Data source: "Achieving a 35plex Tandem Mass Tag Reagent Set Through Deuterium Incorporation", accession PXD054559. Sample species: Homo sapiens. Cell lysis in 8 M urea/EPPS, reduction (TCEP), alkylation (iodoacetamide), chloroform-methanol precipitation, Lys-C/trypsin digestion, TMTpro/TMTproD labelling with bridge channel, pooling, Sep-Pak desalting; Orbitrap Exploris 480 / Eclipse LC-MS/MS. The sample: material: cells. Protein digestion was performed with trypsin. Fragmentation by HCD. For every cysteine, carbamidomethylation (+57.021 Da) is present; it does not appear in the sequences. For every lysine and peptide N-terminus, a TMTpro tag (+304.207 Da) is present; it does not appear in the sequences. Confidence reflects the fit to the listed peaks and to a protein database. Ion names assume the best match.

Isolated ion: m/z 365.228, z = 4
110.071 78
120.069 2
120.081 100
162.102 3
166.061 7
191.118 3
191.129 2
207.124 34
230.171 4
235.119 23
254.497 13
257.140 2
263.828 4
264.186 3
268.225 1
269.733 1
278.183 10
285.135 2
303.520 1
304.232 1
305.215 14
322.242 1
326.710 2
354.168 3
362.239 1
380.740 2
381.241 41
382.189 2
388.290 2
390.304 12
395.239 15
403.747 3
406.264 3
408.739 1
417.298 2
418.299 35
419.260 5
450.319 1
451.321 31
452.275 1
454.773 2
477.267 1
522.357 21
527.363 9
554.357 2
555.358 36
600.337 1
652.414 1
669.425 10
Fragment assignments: immonium F 120.081, immonium H 110.071, b2 555.358, b1 418.299, internal-HP-CO 207.124, y1 451.321, internal-HP 235.119, y2 522.357, b4^2+ 395.239, whole tag 305.215, a1 390.304, y3 669.425, b2^2+ 278.183, a2 527.363, b4^3+ 263.828, y4^2+ 403.747, internal-HF-CO 257.140, internal-HF 285.135, b3^2+ 326.710, internal-PHF 382.189, b3 652.414, y5^2+ 452.275
Proposed sequence: LHPHFAK 0.99
Mods: only the fixed ones; Chemical formula: C57[13C]14H110N14[15N]4O14; Monoisotopic mass: 1456.8800 Da; Cleavages seen: 6 of 6; From protein: Hexokinase-2 (HK2, P52789); Location: 867-873; Taxon: Homo sapiens